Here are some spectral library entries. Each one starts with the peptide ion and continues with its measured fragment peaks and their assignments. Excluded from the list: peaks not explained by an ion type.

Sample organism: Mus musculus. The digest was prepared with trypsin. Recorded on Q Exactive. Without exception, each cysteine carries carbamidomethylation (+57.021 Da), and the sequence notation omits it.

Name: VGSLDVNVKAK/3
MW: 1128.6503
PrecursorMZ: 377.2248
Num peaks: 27
84.081 30 imm(K-NH3)
86.097 100 imm(L/I)
87.056 6 imm(N)
117.066 6 internal GS-CO
129.102 54 a2
130.086 9 y1-NH3
145.060 11 internal GS
147.113 8 y1
157.097 15 b2
186.123 6 internal VN-CO
187.107 11 internal DV-CO
201.123 11 y2-NH3
214.119 10 internal VN
215.104 4 internal DV
218.150 12 y2
228.171 6 internal VK
229.117 7 internal LD
329.145 15 internal DVN
342.215 5 internal NVK
346.245 16 y3
373.171 5 internal GSLD
413.253 5 internal NVKA
428.213 5 internal DVNV
445.310 10 y4
559.356 18 y5
658.425 10 y6
773.453 16 y7
Confidence: 99%